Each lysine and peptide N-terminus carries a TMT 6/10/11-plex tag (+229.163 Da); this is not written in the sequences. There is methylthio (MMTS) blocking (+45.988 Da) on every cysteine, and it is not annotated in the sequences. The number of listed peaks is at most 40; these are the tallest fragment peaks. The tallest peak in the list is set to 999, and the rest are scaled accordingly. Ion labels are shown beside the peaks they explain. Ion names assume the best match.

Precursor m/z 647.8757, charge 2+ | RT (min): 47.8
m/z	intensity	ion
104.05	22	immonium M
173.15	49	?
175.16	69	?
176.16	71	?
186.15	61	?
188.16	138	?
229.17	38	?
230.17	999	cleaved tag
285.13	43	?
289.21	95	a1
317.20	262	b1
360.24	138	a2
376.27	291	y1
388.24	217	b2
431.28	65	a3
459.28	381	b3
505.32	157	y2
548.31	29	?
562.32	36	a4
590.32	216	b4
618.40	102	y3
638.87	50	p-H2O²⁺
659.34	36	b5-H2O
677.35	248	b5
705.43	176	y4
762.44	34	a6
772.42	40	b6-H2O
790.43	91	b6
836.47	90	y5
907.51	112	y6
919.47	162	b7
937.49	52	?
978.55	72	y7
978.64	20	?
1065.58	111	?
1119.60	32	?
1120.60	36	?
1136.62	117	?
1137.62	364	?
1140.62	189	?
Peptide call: SAAMSLEK
ID confidence: 99%
Mods: only the fixed ones; Formula: C50[13C]8H101N11[15N]2O17S; Bonds covered: 7 of 7; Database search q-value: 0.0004; Protein: Ig-like domain-containing protein (G1U9S3); Precursor neutral mass: 1293.737 Da; Residues the ladder does not order: none

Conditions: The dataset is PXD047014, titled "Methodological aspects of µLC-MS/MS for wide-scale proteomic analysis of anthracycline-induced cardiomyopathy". Sample from Oryctolagus cuniculus. The proteins had been digested by trypsin. Spectra from Q Exactive, fragmentation method HCD.